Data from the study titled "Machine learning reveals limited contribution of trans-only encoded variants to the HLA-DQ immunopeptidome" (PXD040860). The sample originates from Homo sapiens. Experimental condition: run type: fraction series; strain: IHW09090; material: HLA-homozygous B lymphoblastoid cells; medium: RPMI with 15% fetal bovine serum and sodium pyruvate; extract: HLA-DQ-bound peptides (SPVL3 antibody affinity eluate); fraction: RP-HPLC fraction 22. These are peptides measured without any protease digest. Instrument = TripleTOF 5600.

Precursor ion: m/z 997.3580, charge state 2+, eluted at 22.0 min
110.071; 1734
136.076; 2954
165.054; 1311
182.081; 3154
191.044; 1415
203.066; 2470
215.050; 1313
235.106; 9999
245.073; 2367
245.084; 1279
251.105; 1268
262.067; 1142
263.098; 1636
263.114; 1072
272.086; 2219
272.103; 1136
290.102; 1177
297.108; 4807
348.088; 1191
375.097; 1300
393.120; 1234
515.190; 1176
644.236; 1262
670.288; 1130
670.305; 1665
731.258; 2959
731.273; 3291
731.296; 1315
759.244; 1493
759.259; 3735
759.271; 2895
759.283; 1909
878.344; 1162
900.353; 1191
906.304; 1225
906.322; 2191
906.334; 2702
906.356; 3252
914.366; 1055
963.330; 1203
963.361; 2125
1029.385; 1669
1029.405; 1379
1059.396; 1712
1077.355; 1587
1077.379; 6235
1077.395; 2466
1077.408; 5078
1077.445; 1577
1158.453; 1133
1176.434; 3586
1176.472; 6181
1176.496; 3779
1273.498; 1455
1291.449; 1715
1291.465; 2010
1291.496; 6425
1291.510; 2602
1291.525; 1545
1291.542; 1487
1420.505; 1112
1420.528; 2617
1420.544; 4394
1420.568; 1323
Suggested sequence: DFEDDHFGNVDECSSDY, 0.99
PTMs: none
Calculated mass: 1992.6956 Da
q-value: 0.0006
Stretches of unproven order: D1-F2, E3-H6, C13-S15
Fragment annotation: {"110.071": "immonium H", "136.076": "immonium Y", "182.081": "y_1", "235.106": "a_2", "263.098": "b_2", "297.108": "y_2", "348.088": "internal DEC", "515.190": "internal DDHF", "759.259": "b_6", "906.322": "b_7", "963.361": "b_8", "1059.396": "b_9-H2O", "1077.395": "b_9", "1158.453": "b_10-H2O", "1176.472": "b_10", "1273.498": "b_11-H2O", "1291.496": "b_11", "1420.528": "b_12"}